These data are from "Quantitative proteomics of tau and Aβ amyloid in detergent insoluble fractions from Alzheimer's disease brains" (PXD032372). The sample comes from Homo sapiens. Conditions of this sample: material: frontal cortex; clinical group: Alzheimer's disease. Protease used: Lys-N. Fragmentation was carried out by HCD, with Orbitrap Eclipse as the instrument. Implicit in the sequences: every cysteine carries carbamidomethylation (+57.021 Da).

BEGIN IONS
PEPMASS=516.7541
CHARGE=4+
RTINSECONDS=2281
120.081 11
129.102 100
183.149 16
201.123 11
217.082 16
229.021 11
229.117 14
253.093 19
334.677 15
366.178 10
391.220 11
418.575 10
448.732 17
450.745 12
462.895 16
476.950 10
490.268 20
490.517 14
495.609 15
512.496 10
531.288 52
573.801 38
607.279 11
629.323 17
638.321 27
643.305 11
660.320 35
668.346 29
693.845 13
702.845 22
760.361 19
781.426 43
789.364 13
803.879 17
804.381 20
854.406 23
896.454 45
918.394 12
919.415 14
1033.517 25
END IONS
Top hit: KVETSDEEIHDLHQRID
ID confidence: firm, 99%
Modifications: none
Bonds covered: 11 of 16
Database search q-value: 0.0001
Taxon: Homo sapiens
Residues whose order the peaks leave open: K1-E3, Q14-D17
Peak labels:
y2-H2O	229.12
internal HD	253.09
y5^2+	334.68
internal IHD	366.18
y6^2+	391.22
y7^2+	448.73
prec-NH3^4+	512.50
y4	531.29
y9^2+	573.80
y10-H2O^2+	629.32
y10^2+	638.32
b6-NH3	643.31
b6	660.32
y5	668.35
y11-H2O^2+	693.85
y11^2+	702.85
y12^2+	760.36
y6	781.43
b7	789.36
y13^2+	803.88
y13^2+ 13C	804.38
y14^2+	854.41
y7	896.45
b8	918.39
y8	1033.52